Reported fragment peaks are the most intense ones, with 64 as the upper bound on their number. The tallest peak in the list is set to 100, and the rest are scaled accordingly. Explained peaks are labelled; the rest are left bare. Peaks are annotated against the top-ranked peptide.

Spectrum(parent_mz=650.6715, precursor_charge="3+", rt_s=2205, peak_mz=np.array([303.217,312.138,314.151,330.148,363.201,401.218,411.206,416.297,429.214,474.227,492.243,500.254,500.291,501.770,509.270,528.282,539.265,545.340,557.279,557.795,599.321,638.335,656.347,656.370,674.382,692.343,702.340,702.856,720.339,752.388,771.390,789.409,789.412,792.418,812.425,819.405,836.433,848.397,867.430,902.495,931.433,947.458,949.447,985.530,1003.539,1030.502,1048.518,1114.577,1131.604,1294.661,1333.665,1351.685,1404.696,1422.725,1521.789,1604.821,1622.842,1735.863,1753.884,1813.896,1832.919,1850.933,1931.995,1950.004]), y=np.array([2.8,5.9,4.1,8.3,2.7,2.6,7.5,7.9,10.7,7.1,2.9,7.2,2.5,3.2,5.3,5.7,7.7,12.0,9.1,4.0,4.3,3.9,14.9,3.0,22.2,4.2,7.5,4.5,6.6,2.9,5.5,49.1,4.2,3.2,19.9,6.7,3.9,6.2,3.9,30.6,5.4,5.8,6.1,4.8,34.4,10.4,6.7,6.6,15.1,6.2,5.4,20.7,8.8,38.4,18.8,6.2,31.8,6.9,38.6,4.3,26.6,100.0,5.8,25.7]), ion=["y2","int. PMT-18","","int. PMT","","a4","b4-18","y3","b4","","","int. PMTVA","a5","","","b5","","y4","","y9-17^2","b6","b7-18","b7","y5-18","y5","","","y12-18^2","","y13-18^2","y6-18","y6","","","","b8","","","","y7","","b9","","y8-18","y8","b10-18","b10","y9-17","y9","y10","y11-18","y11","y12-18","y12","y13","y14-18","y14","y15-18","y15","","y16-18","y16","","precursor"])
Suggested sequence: VPMTVAGYQTLDEELKR
Match probability: 0.99
PTMs: none
Formula: C85H140N22O28S
Error: -0.1 ppm
Share of listed intensity explained: 84%
Stretches of unproven order: K16-R17

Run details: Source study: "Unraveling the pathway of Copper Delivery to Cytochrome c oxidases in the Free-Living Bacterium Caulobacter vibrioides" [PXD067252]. The sample comes from Caulobacter vibrioides NA1000. Digestion of the proteins employed trypsin. Measured on timsTOF Pro.